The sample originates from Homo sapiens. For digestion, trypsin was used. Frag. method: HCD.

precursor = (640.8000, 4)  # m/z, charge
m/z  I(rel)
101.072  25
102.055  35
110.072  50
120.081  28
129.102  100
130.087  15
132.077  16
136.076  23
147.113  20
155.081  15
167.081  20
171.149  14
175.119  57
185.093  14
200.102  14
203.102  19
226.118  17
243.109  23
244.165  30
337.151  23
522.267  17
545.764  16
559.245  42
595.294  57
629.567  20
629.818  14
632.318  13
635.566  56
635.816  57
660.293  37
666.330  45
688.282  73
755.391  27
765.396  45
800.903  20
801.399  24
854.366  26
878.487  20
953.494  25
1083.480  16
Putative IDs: {"RGESEEPSSPQ[Deamidated]SLC[Carbamidomethyl]HLVAPGHER": "likely, 70%", "RGESEEPSSPQSLC[Carbamidomethyl]HLVAPGHER selected as M+1": "unlikely, 20%"}
Either deamidation, or the instrument picked a heavier isotope.
Protein: Nesprin-2 (SYNE2, Q8WXH0); Species: Homo sapiens; Measured neutral mass: 2559.171 Da
Peak labels (top candidate):
ion	m/z
b6	688.282
y11-H2O++	635.816
y1	175.119
y5	595.294
Imm-H	110.072
y6	666.330
y7	765.396
b5	559.245
a6	660.293
Imm-E	102.055
b8-H2O	854.366
y14++	801.399
y8	878.487
int PS-H2O	167.081
int APG	226.118
int PG	155.081
int PS	185.093